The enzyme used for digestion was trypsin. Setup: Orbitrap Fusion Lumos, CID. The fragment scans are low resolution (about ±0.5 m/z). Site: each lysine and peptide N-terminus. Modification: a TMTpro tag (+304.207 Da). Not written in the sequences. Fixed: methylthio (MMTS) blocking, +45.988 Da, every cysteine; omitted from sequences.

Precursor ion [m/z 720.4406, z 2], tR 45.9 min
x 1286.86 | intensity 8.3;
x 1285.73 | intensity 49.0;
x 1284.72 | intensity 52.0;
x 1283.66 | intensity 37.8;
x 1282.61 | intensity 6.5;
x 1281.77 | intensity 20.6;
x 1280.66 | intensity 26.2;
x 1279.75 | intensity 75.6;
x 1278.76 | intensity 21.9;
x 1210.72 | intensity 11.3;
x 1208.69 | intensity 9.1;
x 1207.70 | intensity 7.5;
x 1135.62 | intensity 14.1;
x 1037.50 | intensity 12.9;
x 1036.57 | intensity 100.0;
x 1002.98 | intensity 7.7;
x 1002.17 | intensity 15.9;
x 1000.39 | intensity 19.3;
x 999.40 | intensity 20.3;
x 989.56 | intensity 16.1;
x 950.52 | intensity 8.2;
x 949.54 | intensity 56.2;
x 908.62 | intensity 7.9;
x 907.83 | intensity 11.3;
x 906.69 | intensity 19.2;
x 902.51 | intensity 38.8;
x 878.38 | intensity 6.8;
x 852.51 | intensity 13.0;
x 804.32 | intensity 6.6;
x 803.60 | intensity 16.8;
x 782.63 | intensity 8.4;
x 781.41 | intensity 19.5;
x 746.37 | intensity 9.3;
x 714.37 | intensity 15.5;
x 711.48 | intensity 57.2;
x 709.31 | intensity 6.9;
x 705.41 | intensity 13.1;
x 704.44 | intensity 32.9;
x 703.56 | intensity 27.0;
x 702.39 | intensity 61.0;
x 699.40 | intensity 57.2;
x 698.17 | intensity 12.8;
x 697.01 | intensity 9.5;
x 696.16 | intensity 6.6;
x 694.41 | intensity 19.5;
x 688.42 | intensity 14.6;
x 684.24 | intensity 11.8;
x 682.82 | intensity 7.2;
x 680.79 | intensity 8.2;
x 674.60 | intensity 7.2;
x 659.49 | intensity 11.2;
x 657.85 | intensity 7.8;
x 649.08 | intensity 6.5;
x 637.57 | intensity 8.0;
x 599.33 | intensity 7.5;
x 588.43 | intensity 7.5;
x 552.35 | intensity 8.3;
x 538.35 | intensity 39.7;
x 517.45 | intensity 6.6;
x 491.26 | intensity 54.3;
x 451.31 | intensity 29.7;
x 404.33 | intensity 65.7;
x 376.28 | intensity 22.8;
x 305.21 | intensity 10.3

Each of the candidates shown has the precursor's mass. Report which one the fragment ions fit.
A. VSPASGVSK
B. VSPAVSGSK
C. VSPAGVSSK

Option A: VSPASGVSK.

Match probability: 99%
Marked peaks: 376.28: a1; 404.33: b1; 451.31: y1; 491.26: b2; 538.35: y2; 588.43: b3; 637.57: y3; 659.49: b4; 694.41: y4; 711.48: precursor-H2O²⁺; 746.37: b5; 781.41: y5; 852.51: y6; 902.51: b7; 949.54: y7; 950.52: y7 iso1; 989.56: b8; 1036.57: y8; 1037.50: y8 iso1